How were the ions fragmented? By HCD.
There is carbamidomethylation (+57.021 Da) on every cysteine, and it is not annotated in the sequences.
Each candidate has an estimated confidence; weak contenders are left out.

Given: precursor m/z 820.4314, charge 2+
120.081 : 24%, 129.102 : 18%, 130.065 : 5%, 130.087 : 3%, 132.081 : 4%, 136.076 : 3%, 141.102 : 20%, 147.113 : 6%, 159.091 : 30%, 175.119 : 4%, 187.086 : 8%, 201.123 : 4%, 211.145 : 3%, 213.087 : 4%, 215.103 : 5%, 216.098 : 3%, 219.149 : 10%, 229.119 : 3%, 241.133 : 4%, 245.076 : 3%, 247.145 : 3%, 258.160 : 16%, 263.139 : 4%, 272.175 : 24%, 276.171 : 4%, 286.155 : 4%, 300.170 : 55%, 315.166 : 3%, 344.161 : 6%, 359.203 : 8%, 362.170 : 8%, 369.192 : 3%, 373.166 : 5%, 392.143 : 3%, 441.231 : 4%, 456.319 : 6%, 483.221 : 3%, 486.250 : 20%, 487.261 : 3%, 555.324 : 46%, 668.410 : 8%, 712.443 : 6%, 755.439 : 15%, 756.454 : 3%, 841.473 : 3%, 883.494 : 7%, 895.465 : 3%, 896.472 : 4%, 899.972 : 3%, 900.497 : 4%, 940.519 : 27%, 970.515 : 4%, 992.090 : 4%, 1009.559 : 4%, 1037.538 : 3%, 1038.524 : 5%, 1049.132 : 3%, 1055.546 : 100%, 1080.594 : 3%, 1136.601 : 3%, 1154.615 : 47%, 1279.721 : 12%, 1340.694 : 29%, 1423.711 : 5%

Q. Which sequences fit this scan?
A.
1. LWWVN(deam)GQSLPVSPR, 99%

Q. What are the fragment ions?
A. 175.12: y1, 272.18: y2, 359.20: y3, 555.32: y5, 668.41: y6, 755.44: y7, 883.49: y8, 940.52: y9, 1055.55: y10, 1154.62: y11, 1340.69: y12, 300.17: b2, 486.25: b3, 1037.54: y10-H2O, 1038.52: y10-NH3, 1136.60: y11-H2O, 201.12: internal-SL, 211.15: internal-LP, 215.10: internal-VN(deam), 216.10: internal-QS, 258.16: internal-WV-CO, 286.16: internal-WV, 373.17: internal-WW, 159.09: immonium W

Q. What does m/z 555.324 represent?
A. m/z 555.324, ion y5, the last 5 residues (PVSPR), charge 1+.

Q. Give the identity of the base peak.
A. The ion y10 gives the peak at m/z 1055.546; it corresponds to the last 10 residues (NGQSLPVSPR), charge 1+.